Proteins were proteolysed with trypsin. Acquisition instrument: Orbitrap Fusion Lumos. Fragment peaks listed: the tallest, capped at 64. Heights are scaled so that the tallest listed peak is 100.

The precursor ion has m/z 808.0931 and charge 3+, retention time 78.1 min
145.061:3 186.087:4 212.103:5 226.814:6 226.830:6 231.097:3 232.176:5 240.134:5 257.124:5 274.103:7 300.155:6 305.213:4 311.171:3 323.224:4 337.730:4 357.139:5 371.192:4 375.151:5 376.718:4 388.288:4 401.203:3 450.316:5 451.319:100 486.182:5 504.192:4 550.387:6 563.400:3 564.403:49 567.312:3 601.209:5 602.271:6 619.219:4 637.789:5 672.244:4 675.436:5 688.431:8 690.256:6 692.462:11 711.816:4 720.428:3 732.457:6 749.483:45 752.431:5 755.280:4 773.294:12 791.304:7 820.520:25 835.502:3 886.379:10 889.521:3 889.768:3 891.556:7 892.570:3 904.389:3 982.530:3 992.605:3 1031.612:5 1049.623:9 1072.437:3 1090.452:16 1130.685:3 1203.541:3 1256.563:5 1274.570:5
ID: SGETEDATIADLAVGTAAGQIK(+304.21) (confidence 99%)
Mods: a TMTpro tag on K22 | Chemical formula: C96[13C]7H173N25[15N]2O39 | Calculated mass: 2421.2560 Da | Matched intensity: 78% | Bond coverage: 19 of 21 | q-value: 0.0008
Ions assigned: y_1 at 451.319, y_2 at 564.403, y_3 at 692.462, y_4 at 749.483, y_5 at 820.520, y_6 at 891.556, y_7 at 992.605, y_8 at 1049.623, b_2 at 145.061, b_3 at 274.103, b_4 at 375.151, b_5 at 504.192, b_6 at 619.219, b_7 at 690.256, b_8 at 791.304, b_9 at 904.389, b_11 at 1090.452, b_12 at 1203.541, b_13 at 1274.570, y_3-NH3 at 675.436, y_4-NH3 at 732.457, y_8-H2O at 1031.612, y_9-H2O at 1130.685, b_4-H2O at 357.139, b_5-H2O at 486.182, b_6-H2O at 601.209, b_7-H2O at 672.244, b_8-H2O at 773.294, b_9-H2O at 886.379, b_11-H2O at 1072.437, b_13-H2O at 1256.563, internal GQ at 186.087, internal ET at 231.097, internal AGQ at 257.124, internal IAD at 300.155, internal ADLA at 371.192, internal DATI at 401.203, intact tag at 305.213